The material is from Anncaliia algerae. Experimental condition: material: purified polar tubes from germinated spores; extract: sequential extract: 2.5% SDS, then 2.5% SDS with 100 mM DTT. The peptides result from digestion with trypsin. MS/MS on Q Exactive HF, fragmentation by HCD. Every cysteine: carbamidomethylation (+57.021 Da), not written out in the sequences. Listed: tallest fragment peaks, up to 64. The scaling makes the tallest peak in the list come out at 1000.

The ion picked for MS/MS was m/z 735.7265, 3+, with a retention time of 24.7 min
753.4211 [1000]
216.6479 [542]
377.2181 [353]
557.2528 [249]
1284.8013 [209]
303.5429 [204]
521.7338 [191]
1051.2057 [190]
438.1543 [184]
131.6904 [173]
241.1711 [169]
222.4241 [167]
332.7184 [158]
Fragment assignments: 377.2181 [y7++]; 521.7338 [b9++]; 557.2528 [b10++]; 753.4211 [y7]
First choice: VAYEEAHNQAILLPPTSPVR
Chance of being right: 60%
Measured neutral mass: 2204.158 Da